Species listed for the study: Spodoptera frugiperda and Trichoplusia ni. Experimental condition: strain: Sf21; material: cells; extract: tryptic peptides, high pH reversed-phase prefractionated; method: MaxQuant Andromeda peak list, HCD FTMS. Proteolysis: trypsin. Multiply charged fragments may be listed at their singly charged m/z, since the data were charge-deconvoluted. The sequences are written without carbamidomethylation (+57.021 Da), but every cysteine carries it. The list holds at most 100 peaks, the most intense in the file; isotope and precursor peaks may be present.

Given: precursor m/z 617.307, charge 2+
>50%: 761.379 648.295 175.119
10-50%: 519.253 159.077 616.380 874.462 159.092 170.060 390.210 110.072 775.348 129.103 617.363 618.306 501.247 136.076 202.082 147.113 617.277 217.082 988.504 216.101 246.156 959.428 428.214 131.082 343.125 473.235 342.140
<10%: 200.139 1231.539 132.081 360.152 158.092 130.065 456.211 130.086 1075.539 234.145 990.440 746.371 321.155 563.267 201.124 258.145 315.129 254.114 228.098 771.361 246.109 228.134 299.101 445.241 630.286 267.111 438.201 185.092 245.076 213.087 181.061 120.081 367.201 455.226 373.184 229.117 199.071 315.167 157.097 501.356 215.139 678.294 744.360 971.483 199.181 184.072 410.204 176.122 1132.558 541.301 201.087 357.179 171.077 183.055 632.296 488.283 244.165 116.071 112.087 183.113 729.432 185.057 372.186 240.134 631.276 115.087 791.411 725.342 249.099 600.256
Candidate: TGSNLLEESQR
Confidence: 99%
Chemical formula: C49H84N16O21
Calculated mass: 1232.5997 Da
Bonds covered: 9 of 10
Protein: Latrophilin Cirl isoform X1 (LOC118280800, A0A9R0DYG6)
Residues: 588-598
Protein's organism: Spodoptera frugiperda
Order not fixed by the main ion series: S9-Q10
Annotated peaks:
175.119: y1
390.210: y3
519.253: y4
648.295: y5
761.379: y6
874.462: y7
988.504: y8
1075.539: y9
1132.558: y10
159.077: b2
246.109: b3
360.152: b4
473.235: b5
158.092: y1-17
373.184: y3-17
501.247: y4-18
630.286: y5-18
744.360: y6-17
372.186: y6-18(2+)
971.483: y8-17
228.098: b3-18
342.140: b4-18
343.125: b4-17
455.226: b5-18
456.211: b5-17
131.082: a2
445.241: a5
184.072: internal SN-18
199.071: internal ES-18
200.139: internal NL-28
202.082: internal SN
217.082: internal ES
228.134: internal NL
315.167: internal SNL
112.087: imm(R-17)
176.122: y1+i